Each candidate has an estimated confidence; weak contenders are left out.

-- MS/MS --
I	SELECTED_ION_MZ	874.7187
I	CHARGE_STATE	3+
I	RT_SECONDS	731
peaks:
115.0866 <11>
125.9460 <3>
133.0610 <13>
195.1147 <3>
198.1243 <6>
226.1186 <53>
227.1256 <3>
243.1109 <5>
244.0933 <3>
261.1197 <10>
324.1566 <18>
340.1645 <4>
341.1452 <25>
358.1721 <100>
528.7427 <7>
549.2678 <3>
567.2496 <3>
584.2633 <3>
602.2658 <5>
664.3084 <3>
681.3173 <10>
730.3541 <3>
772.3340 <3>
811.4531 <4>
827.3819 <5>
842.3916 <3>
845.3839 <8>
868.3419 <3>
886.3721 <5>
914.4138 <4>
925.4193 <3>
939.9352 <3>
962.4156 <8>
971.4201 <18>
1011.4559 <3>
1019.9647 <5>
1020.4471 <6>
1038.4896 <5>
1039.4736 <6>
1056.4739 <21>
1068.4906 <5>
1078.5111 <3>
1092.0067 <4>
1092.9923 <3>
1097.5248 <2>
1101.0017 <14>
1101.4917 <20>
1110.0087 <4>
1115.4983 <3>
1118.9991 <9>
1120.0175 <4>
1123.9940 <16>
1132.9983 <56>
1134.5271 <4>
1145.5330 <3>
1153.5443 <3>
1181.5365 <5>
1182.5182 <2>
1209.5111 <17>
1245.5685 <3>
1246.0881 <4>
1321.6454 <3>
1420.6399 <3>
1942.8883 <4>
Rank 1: ETSFHKDPNPPATM(+15.99)EEGGPPEPQN 99%
PTMs: oxidation on M14 | Formula: C111H164N30O42S | Theoretical neutral mass: 2621.1340 Da | Precursor mass error: +0.1 ppm | Cleavages seen: 12 of 23 | Observed mass: 2621.134 Da | Order taken from the database: E1-H5, P8-N9, P11-E16
Peak assignments:
133.0610 → y(1)
195.1147 → int(PP)
198.1243 → int(PQ-28)
226.1186 → int(PQ)
243.1109 → y(2)-18
244.0933 → y(2)-17
261.1197 → y(2)
324.1566 → int(PPE)
340.1645 → y(3)-18
341.1452 → y(3)-17
358.1721 → y(3)
528.7427 → b(9)^2+
549.2678 → int(PPEPQ)
567.2496 → y(5)-17
584.2633 → y(5)
602.2658 → b(5)
681.3173 → y(6)
730.3541 → b(6)
827.3819 → b(7)-18
845.3839 → b(7)
914.4138 → b(16)^2+
925.4193 → b(8)-17
962.4156 → b(18)-18^2+
971.4201 → b(18)^2+
1056.4739 → b(9)
1068.4906 → b(20)^2+
1123.9940 → b(21)-18^2+
1132.9983 → b(21)^2+
1153.5443 → b(10)
1181.5365 → b(22)^2+
1245.5685 → b(23)^2+

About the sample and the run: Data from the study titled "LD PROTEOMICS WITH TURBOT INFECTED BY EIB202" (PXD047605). This one is from Scophthalmus maximus. The sample: material: liver lipid droplets; time: 48 hours post-injection; treatment: PBS injection (control). Enzyme used for proteolysis: trypsin. MS2 spectra: HCD, acquired on Q Exactive HF.